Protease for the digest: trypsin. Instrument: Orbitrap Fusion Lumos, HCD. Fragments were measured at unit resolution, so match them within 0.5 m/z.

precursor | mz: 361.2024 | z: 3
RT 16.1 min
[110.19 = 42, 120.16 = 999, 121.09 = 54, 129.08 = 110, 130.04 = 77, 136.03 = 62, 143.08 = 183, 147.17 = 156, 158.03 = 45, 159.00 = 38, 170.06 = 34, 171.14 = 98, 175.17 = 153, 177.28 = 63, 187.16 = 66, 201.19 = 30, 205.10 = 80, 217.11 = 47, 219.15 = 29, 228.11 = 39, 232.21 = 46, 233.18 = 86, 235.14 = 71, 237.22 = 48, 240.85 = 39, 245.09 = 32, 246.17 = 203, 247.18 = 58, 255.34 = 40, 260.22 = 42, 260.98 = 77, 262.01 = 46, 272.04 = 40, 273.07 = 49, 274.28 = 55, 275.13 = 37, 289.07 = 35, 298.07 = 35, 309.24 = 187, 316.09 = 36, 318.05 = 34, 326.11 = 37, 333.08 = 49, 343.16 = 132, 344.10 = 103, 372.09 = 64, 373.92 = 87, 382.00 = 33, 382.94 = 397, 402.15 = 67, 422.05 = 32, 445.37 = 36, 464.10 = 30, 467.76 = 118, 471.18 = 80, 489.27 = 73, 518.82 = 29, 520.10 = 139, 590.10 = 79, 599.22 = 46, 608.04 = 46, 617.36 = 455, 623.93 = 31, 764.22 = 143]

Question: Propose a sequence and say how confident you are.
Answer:
1) FGIFPHHVK [0.99]

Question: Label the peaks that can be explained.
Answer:
* 110.19 = imm(H)
* 120.16 = imm(F)
* 129.08 = y1-H2O
* 147.17 = y1
* 205.10 = b2
* 233.18 = b4²⁺
* 246.17 = y2
* 309.24 = y5²⁺
* 318.05 = b3
* 382.94 = y6²⁺
* 467.76 = y8²⁺
* 520.10 = y4
* 617.36 = y5
* 764.22 = y6

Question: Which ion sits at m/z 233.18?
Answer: The ion b4²⁺ accounts for m/z 233.18: the first 4 residues (FGIF), charge 2+.

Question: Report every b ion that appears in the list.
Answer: b2, b3 and b4.

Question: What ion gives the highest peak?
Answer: m/z 120.16: imm(F), the immonium ion of phenylalanine.